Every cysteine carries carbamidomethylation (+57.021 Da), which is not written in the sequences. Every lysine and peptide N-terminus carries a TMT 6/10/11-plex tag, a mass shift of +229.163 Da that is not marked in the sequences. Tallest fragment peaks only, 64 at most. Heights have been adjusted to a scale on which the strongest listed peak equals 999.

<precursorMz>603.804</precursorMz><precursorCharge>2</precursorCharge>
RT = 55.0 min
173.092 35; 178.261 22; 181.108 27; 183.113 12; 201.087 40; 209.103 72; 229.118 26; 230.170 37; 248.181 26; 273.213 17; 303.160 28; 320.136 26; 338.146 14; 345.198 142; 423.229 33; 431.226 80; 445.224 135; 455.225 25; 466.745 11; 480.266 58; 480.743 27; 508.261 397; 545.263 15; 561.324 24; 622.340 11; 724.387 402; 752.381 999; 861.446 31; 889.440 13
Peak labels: 173.09 [AE-CO internal]; 181.11 [HA-CO internal]; 201.09 [AE internal]; 209.10 [HA internal]; 229.12 [y2-H2O]; 230.17 [tag ion]; 320.14 [HAE-H2O internal]; 338.15 [HAE internal]; 345.20 [b1]; 445.22 [b5++]; 455.23 [y4]; 480.27 [a2]; 480.74 [b6++]; 508.26 [b2]; 545.26 [b7++]; 724.39 [a4]; 752.38 [b4]; 861.45 [a5]; 889.44 [b5]
Best match: DYPFHAEV
P(correct): 99%
PTMs: only the fixed ones; Explained intensity: 91%; Cleavages seen: 6 of 7; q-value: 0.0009; Taxon: Cricetulus griseus; Precursor neutral mass: 1205.593 Da; Order not shown by the fragments: P3-F4

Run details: organism=Cricetulus griseus. The sample: tmt channels: CHO-K1-IgG cells, CHL-YN-IgG cells, lung tissue (triplicates); fraction: 23. Digestion protease: trypsin. MS/MS on Orbitrap Fusion Lumos, fragmentation by HCD.